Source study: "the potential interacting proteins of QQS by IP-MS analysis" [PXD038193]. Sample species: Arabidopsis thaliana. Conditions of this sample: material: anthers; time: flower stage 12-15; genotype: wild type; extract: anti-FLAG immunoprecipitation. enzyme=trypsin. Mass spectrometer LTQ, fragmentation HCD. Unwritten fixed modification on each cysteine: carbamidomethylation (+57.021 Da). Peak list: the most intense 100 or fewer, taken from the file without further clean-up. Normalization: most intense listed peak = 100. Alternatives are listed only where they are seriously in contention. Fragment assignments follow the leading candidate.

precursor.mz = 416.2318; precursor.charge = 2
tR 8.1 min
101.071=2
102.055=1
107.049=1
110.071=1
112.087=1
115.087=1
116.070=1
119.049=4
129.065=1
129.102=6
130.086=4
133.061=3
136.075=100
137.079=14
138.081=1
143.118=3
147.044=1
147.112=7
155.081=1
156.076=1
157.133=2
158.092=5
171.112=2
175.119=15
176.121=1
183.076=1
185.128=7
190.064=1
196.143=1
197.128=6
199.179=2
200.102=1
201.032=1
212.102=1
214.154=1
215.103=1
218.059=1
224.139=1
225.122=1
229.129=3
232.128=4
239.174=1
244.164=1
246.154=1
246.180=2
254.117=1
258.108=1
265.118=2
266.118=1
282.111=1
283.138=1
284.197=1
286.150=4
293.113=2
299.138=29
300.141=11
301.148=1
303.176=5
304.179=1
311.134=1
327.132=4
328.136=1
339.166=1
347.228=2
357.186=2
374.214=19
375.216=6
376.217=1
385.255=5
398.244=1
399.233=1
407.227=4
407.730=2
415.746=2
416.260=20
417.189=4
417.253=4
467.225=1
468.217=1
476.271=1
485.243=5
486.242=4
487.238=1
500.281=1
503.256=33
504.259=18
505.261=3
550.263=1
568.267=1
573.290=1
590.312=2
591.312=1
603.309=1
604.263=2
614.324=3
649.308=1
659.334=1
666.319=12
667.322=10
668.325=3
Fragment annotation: 147.11 y1 +K; 246.18 y2 +V; 347.23 y3 +T; 476.27 y4 +E; 590.31 y5 +N; 129.10 y1-H2O; 130.09 y1-NH3; 573.29 y5-NH3; 224.14 b2-H2O; 225.12 b2-NH3; 339.17 b3-NH3; 467.23 b4-H2O; 568.27 b5-H2O; 101.07 a1; 214.15 a2; 407.23 precursor-H2O 2+; 102.06 imm(E); 407.73 precursor-H2O 2+ iso1; 591.31 y5 iso1
Candidate: QLNETVK (prob. 0.90)
PTMs: none; Chemical formula: C35H62N10O13; Share of listed intensity explained: 8%; Backbone bonds with an ion: 5 of 6; Observed mass: 830.449 Da